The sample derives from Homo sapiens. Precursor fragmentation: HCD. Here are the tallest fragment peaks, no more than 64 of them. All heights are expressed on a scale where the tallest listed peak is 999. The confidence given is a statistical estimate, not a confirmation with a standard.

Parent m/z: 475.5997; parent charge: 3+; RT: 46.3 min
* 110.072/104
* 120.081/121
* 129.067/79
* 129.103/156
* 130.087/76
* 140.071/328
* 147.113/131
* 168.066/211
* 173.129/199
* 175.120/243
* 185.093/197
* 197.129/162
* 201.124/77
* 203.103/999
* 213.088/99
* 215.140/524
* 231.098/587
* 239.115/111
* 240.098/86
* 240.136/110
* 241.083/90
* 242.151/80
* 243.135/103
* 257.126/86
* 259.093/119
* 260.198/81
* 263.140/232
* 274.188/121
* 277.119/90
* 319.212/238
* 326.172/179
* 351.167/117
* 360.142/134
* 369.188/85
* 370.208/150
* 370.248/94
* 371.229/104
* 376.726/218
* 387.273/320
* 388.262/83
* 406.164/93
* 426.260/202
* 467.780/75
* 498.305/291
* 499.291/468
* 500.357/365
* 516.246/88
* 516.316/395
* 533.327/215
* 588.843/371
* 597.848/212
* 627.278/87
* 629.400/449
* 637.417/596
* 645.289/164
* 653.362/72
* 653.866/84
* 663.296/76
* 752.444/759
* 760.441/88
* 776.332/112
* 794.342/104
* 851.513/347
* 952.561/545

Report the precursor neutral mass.
That works out to 1423.777 Da: (m/z − 1.00728) × 3.

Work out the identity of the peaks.
110.072 imm H, 173.129 int TV-CO, 175.120 y1, 197.129 int IT-H2O, 201.124 int TV, 203.103 a2, 213.088 b2-H2O, 215.140 int IT, 231.098 b2, 241.083 int EE-H2O, 243.135 int EI, 259.093 int EE, 274.188 y2, 319.212 y5(2+), 360.142 b3, 370.248 y3-NH3, 376.726 y6(2+), 387.273 y3, 426.260 y7(2+), 467.780 y8-H2O(2+), 500.357 y4, 533.327 y9(2+), 588.843 y10-H2O(2+), 597.848 y10(2+), 637.417 y5, 653.362 y11-H2O(2+), 653.866 y11-H2O(2+) iso1, 752.444 y6, 851.513 y7, 952.561 y8

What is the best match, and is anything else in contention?
TEEITVDHLLVR
Probability: 99%

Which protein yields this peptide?
Protein-glutamine gamma-glutamyltransferase 5 (TGM5, O43548), residues 23 to 34.

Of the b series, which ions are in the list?
b2 and b3.

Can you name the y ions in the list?
y1, y2, y3, y4, y5, y6, y7, y8, y9 and y10.

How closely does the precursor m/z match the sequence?
By calculation the m/z is 475.5963, which means an error of +7.1 ppm.